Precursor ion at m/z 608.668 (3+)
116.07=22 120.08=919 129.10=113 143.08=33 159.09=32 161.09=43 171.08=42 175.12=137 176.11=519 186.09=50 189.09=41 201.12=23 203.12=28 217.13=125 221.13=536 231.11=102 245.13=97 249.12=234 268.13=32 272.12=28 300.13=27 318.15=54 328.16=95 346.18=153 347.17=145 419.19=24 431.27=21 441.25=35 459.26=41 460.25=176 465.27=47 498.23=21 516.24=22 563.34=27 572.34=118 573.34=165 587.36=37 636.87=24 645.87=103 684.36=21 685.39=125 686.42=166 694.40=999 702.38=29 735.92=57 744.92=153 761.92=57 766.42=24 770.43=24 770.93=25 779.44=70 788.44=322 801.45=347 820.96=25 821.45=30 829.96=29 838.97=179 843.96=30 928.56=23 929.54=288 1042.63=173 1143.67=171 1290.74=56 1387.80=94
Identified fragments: 175.12 -> y1 +R, 347.17 -> y3 +GD, 460.25 -> y4 +L, 573.34 -> y5 +L, 686.42 -> y6 +I, 801.45 -> y7 +D, 929.54 -> y8 +K, 465.27 -> y8++, 1042.63 -> y9 +L, 1143.67 -> y10 +T, 572.34 -> y10++, 1290.74 -> y11 +F, 645.87 -> y11++, 1387.80 -> y12 +P, 694.40 -> y12++, 744.92 -> y13++ +T, 788.44 -> y14++ +S, 838.97 -> y15++ +T, 249.12 -> b2 +FT, 563.34 -> y10-H2O++, 636.87 -> y11-H2O++, 685.39 -> y12-H2O++, 735.92 -> y13-H2O++, 779.44 -> y14-H2O++, 829.96 -> y15-H2O++, 231.11 -> b2-H2O, 318.15 -> b3-H2O, 419.19 -> b4-H2O, 516.24 -> b5-H2O, 221.13 -> a2, 161.09 -> internal TS-CO, 171.08 -> internal TS-H2O, 189.09 -> internal TS, 217.13 -> internal PF-CO, 245.13 -> internal PF, 328.16 -> internal TPF-H2O, 346.18 -> internal TPF, 459.26 -> internal PFTL, 587.36 -> internal PFTLK, 702.38 -> internal PFTLKD, 120.08 -> immonium F
Interpretation: FTSTPFTLKDILLGDR [99%]
Modifications: none
Molecular formula: C84H134N20O25
Monoisotopic mass: 1822.9829 Da
Bonds covered: 14 of 15
Neutral mass: 1822.982 Da
Order taken from the database: G14-D15

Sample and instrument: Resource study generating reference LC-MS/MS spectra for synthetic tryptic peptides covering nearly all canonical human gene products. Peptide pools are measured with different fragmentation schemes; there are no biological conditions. The fragments were produced by HCD. No biological sample was used; the peptides were synthesised.